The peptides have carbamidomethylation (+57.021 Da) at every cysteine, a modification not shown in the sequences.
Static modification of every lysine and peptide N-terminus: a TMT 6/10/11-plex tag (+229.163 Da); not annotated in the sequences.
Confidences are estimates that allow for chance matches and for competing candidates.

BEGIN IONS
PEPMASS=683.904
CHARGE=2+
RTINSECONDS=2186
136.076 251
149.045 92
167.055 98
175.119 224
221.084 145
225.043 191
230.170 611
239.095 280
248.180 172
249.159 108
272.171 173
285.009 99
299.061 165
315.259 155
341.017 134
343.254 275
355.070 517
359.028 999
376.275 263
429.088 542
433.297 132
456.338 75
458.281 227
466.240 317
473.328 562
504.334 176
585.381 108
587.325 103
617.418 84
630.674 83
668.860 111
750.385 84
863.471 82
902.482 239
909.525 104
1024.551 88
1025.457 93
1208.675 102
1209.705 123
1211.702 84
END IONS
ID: IDEYIAGK - high, 99%
Theoretical neutral mass: 1365.7910 Da
Intensity explained: 31%
Cleavages seen: 7 of 7
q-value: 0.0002
Neutral mass: 1365.793 Da
Residues the ladder does not order: none
Annotation: 376.275 [y1+] | 433.297 [y2+] | 504.334 [y3+] | 617.418 [y4+] | 909.525 [y6+] | 1024.551 [y7+] | 343.254 [b1+] | 458.281 [b2+] | 587.325 [b3+] | 750.385 [b4+] | 863.471 [b5+] | 315.259 [a1+] | 136.076 [imm Y] | 230.170 [tag ion]

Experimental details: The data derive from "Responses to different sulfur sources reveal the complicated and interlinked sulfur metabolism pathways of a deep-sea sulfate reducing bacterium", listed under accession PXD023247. Sample origin: Oceanidesulfovibrio marinus. Experimental condition: run type: fraction series; strain: CS1; material: cells. Digestion enzyme: trypsin. These are HCD spectra acquired on Q Exactive Plus.